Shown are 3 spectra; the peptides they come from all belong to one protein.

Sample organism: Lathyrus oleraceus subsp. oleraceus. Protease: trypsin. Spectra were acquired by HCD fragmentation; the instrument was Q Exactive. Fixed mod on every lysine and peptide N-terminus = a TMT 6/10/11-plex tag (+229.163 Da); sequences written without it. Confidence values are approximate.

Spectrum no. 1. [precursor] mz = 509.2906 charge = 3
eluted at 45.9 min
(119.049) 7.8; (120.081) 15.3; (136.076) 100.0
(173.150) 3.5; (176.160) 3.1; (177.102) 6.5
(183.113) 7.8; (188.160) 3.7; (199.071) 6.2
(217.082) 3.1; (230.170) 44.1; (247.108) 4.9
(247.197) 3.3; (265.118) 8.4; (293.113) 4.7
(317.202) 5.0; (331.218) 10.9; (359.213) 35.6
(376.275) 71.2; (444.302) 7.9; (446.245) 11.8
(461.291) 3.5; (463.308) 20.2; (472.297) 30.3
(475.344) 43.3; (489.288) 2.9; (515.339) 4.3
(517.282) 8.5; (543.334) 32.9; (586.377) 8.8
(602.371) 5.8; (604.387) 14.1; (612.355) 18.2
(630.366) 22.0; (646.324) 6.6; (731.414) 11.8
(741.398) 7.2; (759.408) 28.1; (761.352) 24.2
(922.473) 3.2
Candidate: ELASEYEVK (99%)
Fragment ions:
136.076 Imm-Y
199.071 internal SE-H2O
217.082 internal SE
230.170 intact tag
265.118 internal EY-CO
293.113 internal EY
331.218 a1
359.213 b1
376.275 y1
444.302 a2
472.297 b2
475.344 y2
515.339 a3
543.334 b3
586.377 y3-H2O
602.371 a4
604.387 y3
612.355 b4-H2O
630.366 b4
731.414 a5
741.398 b5-H2O
759.408 b5
922.473 b6

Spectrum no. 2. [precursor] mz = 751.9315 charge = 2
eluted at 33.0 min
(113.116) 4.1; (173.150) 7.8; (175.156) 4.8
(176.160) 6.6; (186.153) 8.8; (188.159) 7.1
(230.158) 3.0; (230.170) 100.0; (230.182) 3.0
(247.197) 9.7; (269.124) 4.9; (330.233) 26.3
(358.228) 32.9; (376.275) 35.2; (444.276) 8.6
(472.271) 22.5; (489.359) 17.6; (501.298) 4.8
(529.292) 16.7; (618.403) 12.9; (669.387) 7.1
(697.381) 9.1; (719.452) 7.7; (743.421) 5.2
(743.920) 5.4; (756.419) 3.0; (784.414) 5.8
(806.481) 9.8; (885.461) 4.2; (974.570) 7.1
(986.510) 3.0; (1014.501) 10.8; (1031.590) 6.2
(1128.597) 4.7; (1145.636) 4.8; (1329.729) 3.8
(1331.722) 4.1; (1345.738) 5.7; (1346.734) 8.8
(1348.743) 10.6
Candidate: QNGPASTEIK (99%)
Fragment ions:
230.170 intact tag
269.124 internal NGP
330.233 a1
358.228 b1
376.275 y1
444.276 a2
472.271 b2
489.359 y2
501.298 a3
529.292 b3
618.403 y3
669.387 a5
697.381 b5
719.452 y4
743.421 parent-NH3++
743.920 parent-NH3++ 13C
756.419 a6
784.414 b6
806.481 y5
885.461 b7
974.570 y7
986.510 a8
1014.501 b8
1031.590 y8
1145.636 y9

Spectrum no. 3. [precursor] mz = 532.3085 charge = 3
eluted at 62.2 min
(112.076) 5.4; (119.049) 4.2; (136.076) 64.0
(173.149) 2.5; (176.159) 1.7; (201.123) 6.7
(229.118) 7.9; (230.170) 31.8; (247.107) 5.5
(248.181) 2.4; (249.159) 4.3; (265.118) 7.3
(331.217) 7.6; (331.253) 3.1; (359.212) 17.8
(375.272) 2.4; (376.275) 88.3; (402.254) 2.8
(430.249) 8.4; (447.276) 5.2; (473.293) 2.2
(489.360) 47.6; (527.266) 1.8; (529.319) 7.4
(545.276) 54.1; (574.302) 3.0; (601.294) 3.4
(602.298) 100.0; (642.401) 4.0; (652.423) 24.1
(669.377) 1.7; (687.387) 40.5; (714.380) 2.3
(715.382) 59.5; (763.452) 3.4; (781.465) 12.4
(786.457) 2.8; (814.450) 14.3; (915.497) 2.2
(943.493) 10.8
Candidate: EADGIVEYLK (99%)
Fragment ions:
136.076 Imm-Y
201.123 internal VE-CO
229.118 internal VE
230.170 intact tag
331.217 a1
359.212 b1
376.275 y1
402.254 a2
430.249 b2
489.360 y2
527.266 b3-H2O
545.276 b3
574.302 a4
602.298 b4
652.423 y3
687.387 a5
715.382 b5
763.452 y4-H2O
781.465 y4
786.457 a6
814.450 b6
915.497 a7
943.493 b7

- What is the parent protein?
  Protein disulfide-isomerase (KIW84_052612, A0A9D4WP68, Pisum sativum).

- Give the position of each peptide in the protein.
  ELASEYEVK (98-106), EADGIVEYLK (129-138), QNGPASTEIK (140-149).

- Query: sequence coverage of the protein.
  29 out of 510 residues (6%).